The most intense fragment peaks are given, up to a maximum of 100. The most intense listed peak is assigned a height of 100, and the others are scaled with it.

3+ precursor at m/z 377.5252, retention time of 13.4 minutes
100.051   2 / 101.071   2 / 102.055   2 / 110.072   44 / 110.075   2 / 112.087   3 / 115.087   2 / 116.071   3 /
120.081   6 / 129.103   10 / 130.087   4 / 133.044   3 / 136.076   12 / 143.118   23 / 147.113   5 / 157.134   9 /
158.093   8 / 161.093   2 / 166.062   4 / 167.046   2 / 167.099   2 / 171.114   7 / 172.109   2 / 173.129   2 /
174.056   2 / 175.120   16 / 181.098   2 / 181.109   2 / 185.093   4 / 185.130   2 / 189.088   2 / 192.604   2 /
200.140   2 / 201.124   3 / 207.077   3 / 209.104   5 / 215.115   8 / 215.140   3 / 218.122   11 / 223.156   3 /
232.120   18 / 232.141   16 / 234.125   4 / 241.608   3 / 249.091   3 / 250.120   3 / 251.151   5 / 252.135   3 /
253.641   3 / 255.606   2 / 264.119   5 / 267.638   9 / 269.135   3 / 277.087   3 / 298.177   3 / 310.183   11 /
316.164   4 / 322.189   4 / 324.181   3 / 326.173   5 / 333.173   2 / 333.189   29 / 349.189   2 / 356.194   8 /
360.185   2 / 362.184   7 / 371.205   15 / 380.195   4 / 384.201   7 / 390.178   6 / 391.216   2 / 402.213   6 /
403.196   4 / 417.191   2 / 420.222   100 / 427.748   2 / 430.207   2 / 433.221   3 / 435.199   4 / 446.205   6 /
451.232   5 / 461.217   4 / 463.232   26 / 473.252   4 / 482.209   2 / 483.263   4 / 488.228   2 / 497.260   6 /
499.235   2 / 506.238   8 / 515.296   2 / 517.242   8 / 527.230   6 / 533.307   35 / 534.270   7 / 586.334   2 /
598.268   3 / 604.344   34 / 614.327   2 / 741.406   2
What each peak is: 102.055 (immonium E), 110.072 (immonium H), 112.087 (immonium R-NH3), 157.134 (AL-CO internal), 158.093 (y1-NH3), 161.093 (ST-CO internal), 167.099 (y3++), 173.129 (LS-CO internal), 175.120 (y1), 181.109 (HA-CO internal), 185.130 (AL internal), 189.088 (ST internal), 201.124 (LS internal), 209.104 (HA internal), 215.115 (y2-NH3), 223.156 (LH-CO internal), 232.141 (y2), 249.091 (a2), 251.151 (LH internal), 264.119 (b4++), 277.087 (b2), 316.164 (y3-NH3), 322.189 (LHA internal), 326.173 (b3-CH4SO), 333.189 (y3), 356.194 (precursor-CH4SO+++), 362.184 (ELH-H2O internal), 371.205 (y7++), 380.195 (ELH internal), 402.213 (y4-H2O), 403.196 (y4-NH3), 420.222 (y4), 427.748 (y8++), 451.232 (ELHA internal), 463.232 (b4-CH4SO), 483.263 (y9-H2O++), 499.235 (a4), 515.296 (y5-H2O), 527.230 (b4), 533.307 (y5), 534.270 (b5-CH4SO), 586.334 (y6-H2O), 598.268 (b5), 604.344 (y6), 741.406 (y7)
Proposed sequence: M(ox)ELHALSTGR 99%
Modified residues: oxidation on M1 | Error: -1.1 ppm | Bond coverage: 8 of 9 | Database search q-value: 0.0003 | Measured neutral mass: 1129.554 Da | Order not shown by the fragments: M1-E2

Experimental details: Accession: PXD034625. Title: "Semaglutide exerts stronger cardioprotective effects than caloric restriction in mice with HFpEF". The biological material was derived from Mus musculus. Sample conditions: material: blood plasma. The digest was prepared with trypsin. Tandem mass spectra were obtained by HCD.